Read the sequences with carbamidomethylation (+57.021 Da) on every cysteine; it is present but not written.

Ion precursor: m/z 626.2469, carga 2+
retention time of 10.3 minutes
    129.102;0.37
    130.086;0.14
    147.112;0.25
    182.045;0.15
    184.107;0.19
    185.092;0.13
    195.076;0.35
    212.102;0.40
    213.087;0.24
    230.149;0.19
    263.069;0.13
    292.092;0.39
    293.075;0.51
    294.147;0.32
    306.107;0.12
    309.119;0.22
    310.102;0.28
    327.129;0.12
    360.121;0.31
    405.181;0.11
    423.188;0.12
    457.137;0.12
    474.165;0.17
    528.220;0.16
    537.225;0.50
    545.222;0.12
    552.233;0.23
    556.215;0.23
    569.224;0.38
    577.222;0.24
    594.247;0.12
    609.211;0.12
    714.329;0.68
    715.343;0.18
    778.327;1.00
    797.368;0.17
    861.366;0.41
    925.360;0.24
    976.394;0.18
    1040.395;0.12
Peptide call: NPDM[+15.9949]PEEEM[+15.9949]K
Confidence: 0.99
Runners-up: none
Modified residues: oxidation on M4 and oxidation on M9
Elemental formula: C49H78N12O22S2
Theoretical neutral mass: 1250.4795 Da
Bond coverage: 8 of 9
Identified fragments: [(778.327, "y6"), (714.329, "y6-CH4SO"), (537.225, "y9-CH4SO 2+"), (861.366, "y7-CH4SO"), (212.102, "b2"), (569.224, "y9 2+"), (129.102, "y1-H2O"), (195.076, "b2-NH3"), (294.147, "y2"), (360.121, "internal-PDM[+15.9949]"), (310.102, "b3-NH3"), (147.112, "y1"), (213.087, "internal-PD"), (925.360, "y7"), (552.233, "y4"), (309.119, "b3-H2O"), (184.107, "a2"), (230.149, "y2-CH4SO"), (976.394, "y8-CH4SO"), (474.165, "b4"), (130.086, "y1-NH3"), (185.092, "internal-PD-CO"), (263.069, "internal-DM[+15.9949]"), (457.137, "b4-NH3"), (1040.395, "y8"), (423.188, "y3"), (594.247, "precursor-CH4SO 2+"), (327.129, "b3"), (405.181, "y3-H2O")]

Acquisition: The proteins were cleaved with trypsin. Fragmentation was carried out by HCD, with Q Exactive as the instrument.